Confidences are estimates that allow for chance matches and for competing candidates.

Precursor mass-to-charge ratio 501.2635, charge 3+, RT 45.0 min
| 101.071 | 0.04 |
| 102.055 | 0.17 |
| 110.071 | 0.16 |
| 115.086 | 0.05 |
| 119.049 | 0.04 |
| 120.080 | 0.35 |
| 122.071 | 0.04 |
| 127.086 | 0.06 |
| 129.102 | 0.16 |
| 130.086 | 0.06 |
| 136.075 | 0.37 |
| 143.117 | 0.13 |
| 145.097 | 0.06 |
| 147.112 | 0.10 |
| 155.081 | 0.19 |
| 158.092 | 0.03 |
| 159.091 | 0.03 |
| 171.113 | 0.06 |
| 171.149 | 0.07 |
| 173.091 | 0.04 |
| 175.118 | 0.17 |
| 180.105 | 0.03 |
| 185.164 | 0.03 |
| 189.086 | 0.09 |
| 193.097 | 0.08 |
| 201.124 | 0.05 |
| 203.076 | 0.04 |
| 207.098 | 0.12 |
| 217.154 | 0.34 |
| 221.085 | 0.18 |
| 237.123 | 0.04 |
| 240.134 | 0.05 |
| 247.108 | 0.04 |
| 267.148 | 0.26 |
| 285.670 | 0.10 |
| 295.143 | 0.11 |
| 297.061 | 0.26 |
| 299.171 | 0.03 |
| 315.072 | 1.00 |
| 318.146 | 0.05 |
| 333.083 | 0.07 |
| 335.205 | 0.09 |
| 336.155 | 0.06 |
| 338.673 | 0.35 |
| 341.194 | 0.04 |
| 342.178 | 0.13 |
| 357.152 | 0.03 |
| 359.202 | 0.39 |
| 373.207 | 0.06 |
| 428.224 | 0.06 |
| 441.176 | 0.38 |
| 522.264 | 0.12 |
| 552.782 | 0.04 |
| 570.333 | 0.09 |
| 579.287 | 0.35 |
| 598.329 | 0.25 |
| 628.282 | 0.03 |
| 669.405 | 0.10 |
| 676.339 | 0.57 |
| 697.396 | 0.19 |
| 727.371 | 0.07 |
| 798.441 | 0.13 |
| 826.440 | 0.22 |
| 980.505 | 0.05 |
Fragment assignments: 175.118: y1, 359.202: y3, 180.105: y3²⁺, 522.264: y4, 579.287: y5, 676.339: y6, 338.673: y6²⁺, 428.224: b4, 598.329: b6, 697.396: b7, 826.440: b8, 980.505: b10, 158.092: y1-NH3, 341.194: y3-H2O, 342.178: y3-NH3, 129.102: a2, 570.333: a6, 669.405: a7, 798.441: a8, 318.146: internal-PGY, 102.055: imm E, 136.075: imm Y
Best match: VGDRVAVEPGYPSR
Probability correct: 99%
Modifications: none | Calculated mass: 1500.7685 Da | Explained intensity: 44% | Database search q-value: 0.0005 | Protein: L-iditol 2-dehydrogenase (DASC09_026780, A0AAV5QMF9) | Precursor neutral mass: 1500.769 Da

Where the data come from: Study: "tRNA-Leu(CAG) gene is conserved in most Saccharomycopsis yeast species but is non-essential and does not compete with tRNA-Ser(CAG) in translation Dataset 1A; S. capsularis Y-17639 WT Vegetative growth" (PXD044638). Biological source: Saccharomycopsis capsularis. Cells scraped from plates, lysed and digested with LysC/trypsin using Preomics iST kit, with or without iST column fractionation; C18 nanoLC (60 or 180 min gradient) on Q Exactive, data-dependent top-12 HCD. Sample conditions: strain: NRRL Y-17639; genotype: wild type; material: cells; medium: YPD agar; time: vegetative growth, 3 days. Proteins were subjected to digestion with trypsin. Instrument: Q Exactive (fragmentation by HCD).